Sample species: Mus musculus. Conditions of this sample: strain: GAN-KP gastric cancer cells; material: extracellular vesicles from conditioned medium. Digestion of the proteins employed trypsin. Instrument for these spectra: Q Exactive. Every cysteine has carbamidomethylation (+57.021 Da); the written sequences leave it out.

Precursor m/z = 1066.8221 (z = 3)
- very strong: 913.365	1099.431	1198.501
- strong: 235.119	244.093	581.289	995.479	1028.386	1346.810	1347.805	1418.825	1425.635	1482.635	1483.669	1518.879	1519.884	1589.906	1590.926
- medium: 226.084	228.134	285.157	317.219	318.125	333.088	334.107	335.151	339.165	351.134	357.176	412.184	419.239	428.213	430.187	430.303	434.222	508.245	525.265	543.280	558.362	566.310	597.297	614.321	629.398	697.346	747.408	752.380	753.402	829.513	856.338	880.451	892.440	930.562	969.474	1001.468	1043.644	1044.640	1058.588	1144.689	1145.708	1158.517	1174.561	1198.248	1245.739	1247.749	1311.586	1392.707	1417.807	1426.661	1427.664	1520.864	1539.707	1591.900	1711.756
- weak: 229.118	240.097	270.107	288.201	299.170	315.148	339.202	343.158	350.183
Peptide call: GM(ox)EQFPHLAFWQDLGNLVADGCDFVCR
Est. probability: 0.90
Next best: none in contention
PTMs: oxidation on M2; Formula: C141H204N38O42S3; Theoretical neutral mass: 3197.4157 Da; Mass error: +9.0 ppm; Matched intensity: 50%; Bond coverage: 12 of 26; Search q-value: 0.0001; From protein: Cation-dependent mannose-6-phosphate receptor (M6pr, P24668); Protein positions: 220-246; Protein's organism: Mus musculus
Fragment matches: 228.134 (internal NL), 229.118 (internal DL), 235.119 (internal PH), 244.093 (internal QD), 270.107 (b3-CH4SO+), 285.157 (internal LGN), 315.148 (internal WQ), 318.125 (y2-NH3+), 333.088 (internal DGC), 334.107 (b3+), 335.151 (y2+), 357.176 (internal QDL), 419.239 (internal PHLA), 434.222 (y3+), 566.310 (internal PHLAF), 581.289 (y4+), 856.338 (y6+), 913.365 (y7+), 1028.386 (y8+), 1099.431 (y9+), 1198.501 (y10+), 1311.586 (y11+), 1425.635 (y12+), 1482.635 (y13+), 1539.707 (b13-CH4SO+)